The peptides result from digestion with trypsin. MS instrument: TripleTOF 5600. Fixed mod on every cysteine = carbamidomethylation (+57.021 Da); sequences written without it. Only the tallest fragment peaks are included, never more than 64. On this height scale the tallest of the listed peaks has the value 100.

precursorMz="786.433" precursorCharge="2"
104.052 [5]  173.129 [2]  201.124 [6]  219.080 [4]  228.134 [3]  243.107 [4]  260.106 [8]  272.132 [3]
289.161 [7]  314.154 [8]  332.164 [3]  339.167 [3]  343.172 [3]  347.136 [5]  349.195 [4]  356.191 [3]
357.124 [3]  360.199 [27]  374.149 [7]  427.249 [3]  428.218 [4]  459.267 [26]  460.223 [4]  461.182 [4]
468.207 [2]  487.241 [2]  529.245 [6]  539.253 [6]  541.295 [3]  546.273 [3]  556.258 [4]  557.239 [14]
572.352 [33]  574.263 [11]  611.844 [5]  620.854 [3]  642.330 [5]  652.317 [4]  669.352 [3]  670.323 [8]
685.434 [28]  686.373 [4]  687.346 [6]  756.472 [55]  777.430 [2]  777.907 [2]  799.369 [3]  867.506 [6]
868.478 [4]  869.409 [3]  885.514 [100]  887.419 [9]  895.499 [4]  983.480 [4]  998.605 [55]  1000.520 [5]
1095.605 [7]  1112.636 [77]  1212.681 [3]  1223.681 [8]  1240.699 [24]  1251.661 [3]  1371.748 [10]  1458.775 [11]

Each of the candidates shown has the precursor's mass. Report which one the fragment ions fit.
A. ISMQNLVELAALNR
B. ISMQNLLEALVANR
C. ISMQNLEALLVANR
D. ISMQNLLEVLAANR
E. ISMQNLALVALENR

C - ISMQNLEALLVANR. A count of matched b and y ions gives 14 for A, 19 for B, 21 for C, 16 for D and 14 for E.

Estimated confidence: 99%
Peak annotations: 289.161 -> y2; 360.199 -> y3; 459.267 -> y4; 572.352 -> y5; 685.434 -> y6; 756.472 -> y7; 885.514 -> y8; 998.605 -> y9; 1112.636 -> y10; 1240.699 -> y11; 620.854 -> y11++; 1371.748 -> y12; 686.373 -> y12++; 1458.775 -> y13; 201.124 -> b2; 332.164 -> b3; 460.223 -> b4; 574.263 -> b5; 687.346 -> b6; 887.419 -> b8; 1000.520 -> b9; 272.132 -> y2-NH3; 343.172 -> y3-NH3; 867.506 -> y8-H2O; 868.478 -> y8-NH3; 1223.681 -> y11-NH3; 611.844 -> y11-H2O++; 314.154 -> b3-H2O; 556.258 -> b5-H2O; 557.239 -> b5-NH3; 670.323 -> b6-NH3; 799.369 -> b7-NH3; 869.409 -> b8-H2O; 983.480 -> b9-NH3; 173.129 -> a2; 546.273 -> a5; 777.430 -> prec-H2O++; 219.080 -> int. SM; 228.134 -> int. NL; 243.107 -> int. QN; 260.106 -> int. MQ; 347.136 -> int. SMQ; 356.191 -> int. QNL; 374.149 -> int. MQN; 461.182 -> int. SMQN; 104.052 -> M immonium